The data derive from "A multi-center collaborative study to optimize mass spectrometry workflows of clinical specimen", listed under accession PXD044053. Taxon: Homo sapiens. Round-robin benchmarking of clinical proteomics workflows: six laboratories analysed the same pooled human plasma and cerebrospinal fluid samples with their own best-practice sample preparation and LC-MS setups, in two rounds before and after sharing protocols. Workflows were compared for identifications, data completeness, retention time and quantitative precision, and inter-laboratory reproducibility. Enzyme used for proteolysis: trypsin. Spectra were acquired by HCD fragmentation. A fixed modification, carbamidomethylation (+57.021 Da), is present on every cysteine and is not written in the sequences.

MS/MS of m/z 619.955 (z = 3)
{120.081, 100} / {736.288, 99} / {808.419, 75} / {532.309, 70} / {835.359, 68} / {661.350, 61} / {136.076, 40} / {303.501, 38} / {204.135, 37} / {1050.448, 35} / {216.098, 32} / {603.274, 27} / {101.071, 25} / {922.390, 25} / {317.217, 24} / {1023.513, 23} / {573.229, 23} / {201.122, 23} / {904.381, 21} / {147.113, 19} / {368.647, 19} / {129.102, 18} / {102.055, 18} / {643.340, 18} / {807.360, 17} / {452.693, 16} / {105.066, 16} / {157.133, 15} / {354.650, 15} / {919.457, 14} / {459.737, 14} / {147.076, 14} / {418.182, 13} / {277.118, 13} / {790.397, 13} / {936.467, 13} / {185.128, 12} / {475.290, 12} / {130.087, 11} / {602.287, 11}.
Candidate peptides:
- (ac)-DSGRDYVSQFEGSALGK [moderate]
Measured neutral mass: 1856.843 Da
Peak annotations:
m/z 101.071: imm. Q
m/z 102.055: imm. E
m/z 120.081: imm. F
m/z 129.102: y1-18
m/z 130.087: y1-17
m/z 136.076: imm. Y
m/z 147.113: y1
m/z 157.133: AL-28 internal
m/z 185.128: AL internal
m/z 204.135: y2
m/z 216.098: SQ internal
m/z 277.118: FE internal
m/z 317.217: y3
m/z 368.647: b6(2+)
m/z 418.182: b7(2+)
m/z 452.693: b8-18(2+)
m/z 459.737: y9-18(2+)
m/z 475.290: y5
m/z 532.309: y6
m/z 573.229: b5
m/z 643.340: y7-18
m/z 661.350: y7
m/z 736.288: b6
m/z 807.360: a7
m/z 808.419: y8
m/z 835.359: b7
m/z 904.381: b8-18
m/z 919.457: y9-17
m/z 922.390: b8
m/z 936.467: y9
m/z 1023.513: y10
m/z 1050.448: b9